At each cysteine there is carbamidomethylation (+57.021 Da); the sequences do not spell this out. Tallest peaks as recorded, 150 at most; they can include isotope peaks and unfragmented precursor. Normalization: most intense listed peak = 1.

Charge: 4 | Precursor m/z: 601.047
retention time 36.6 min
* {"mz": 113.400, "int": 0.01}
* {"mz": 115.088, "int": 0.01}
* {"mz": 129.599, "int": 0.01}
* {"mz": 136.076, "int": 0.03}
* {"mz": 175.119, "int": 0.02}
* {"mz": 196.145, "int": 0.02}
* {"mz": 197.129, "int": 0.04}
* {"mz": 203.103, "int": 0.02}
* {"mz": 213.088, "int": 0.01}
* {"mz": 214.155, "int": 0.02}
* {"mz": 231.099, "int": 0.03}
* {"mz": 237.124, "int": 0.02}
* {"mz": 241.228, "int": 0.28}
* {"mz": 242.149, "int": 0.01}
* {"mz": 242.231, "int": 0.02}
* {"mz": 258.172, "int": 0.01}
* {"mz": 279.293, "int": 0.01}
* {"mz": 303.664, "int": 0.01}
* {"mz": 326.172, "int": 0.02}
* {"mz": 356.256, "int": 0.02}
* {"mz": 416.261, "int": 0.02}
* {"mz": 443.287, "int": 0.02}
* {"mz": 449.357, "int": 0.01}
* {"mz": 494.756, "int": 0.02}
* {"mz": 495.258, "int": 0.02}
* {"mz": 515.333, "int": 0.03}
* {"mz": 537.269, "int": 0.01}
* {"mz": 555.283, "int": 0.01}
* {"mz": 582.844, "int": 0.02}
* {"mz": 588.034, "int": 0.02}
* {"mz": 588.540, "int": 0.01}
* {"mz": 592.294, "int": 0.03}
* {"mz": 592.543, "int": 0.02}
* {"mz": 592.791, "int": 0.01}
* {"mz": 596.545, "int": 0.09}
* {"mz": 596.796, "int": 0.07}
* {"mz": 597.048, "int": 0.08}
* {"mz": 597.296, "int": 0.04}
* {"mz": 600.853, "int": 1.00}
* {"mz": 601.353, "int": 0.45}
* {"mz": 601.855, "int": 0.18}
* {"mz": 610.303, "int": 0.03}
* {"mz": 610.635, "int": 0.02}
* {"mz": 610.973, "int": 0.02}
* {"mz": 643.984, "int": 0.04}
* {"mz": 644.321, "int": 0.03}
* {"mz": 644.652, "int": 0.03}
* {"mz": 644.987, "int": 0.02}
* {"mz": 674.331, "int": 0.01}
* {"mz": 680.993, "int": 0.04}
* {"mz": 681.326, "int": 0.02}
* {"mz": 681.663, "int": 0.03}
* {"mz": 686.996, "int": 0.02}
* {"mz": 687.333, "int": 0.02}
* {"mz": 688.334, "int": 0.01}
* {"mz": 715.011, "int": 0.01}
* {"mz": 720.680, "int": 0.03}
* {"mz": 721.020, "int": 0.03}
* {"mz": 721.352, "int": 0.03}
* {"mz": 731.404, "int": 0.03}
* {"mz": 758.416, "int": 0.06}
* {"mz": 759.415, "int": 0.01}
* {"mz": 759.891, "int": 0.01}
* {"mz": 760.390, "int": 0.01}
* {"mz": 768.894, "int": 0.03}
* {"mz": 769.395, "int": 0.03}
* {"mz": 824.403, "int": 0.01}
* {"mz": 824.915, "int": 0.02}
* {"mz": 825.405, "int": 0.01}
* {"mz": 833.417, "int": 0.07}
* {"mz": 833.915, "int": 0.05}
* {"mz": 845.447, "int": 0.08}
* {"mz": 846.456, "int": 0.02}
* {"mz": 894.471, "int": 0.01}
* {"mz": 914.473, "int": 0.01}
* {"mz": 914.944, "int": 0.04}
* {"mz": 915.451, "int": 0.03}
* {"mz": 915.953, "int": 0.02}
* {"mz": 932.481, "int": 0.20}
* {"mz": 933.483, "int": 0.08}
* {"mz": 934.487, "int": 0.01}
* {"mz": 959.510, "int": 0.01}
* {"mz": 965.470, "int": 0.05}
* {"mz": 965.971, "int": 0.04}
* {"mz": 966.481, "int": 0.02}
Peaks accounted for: 136.08 imm. Y, 175.12 y1, 214.16 a2, 242.15 b2, 258.17 y4(2+), 326.17 b3-NH3, 416.26 y3, 515.33 y4, 555.28 b5-H2O, 596.55 precursor-H2O(4+), 596.80 precursor-NH3(4+), 597.05 precursor-NH3(4+) 13C, 597.30 precursor-NH3(4+) 13C2, 610.30 y14(3+), 610.64 y14(3+) 13C, 610.97 y14(3+) 13C2, 643.98 y15(3+), 644.32 y15(3+) 13C, 644.65 y15(3+) 13C2, 644.99 y15(3+) 13C3, 687.00 y16(3+), 687.33 y16(3+) 13C, 720.68 y17(3+), 721.02 y17(3+) 13C, 721.35 y17(3+) 13C2, 731.40 y6, 759.89 y12-H2O(2+), 760.39 y12-H2O(2+) 13C, 768.89 y12(2+), 769.40 y12(2+) 13C, 824.40 y13-H2O(2+), 833.42 y13(2+), 833.92 y13(2+) 13C, 894.47 y7, 914.94 y14(2+), 915.45 y14(2+) 13C, 915.95 y14(2+) 13C2, 965.47 y15(2+), 965.97 y15(2+) 13C, 966.48 y15(2+) 13C2
Potential peptides:
* QLTETYEEDRKNYSEVQIR [0.99]
Modifications: none; Backbone bonds with an ion: 11 of 18; Protein: Progesterone-induced-blocking factor 1 (PIBF1, Q8WXW3); Residues: 221-239; Taxon: Homo sapiens; Neutral mass: 2400.159 Da

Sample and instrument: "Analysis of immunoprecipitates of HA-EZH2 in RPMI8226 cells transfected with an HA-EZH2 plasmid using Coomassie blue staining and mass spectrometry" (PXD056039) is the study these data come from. The sample originates from Homo sapiens. The sample was digested using trypsin. The mass spectrometer used was LTQ Orbitrap, with HCD as the fragmentation method.